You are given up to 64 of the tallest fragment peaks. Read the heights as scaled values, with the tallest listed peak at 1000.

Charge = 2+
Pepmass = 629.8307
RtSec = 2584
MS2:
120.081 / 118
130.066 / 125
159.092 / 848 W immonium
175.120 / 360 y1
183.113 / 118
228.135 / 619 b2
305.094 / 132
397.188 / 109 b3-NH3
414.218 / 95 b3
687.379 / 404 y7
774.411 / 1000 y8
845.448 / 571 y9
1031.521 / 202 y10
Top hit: LNWASGGGLIDR (prob. 0.90)
Mods: none | Chemical formula: C55H87N17O17 | Theoretical neutral mass: 1257.6466 Da | Mass error: +0.2 ppm | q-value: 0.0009 | Protein match: RRM domain-containing protein (SMACR_01453, A0A8S8ZVD5) | Location: 117-128 | Observed mass: 1257.647 Da

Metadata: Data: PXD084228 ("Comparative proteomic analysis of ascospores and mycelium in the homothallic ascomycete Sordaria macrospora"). The sample is from Sordaria macrospora. Conditions of this sample: genotype: wild type; medium: SWG medium. The sample was digested using trypsin. Tandem mass spectra were obtained on Q Exactive HF by means of HCD fragmentation.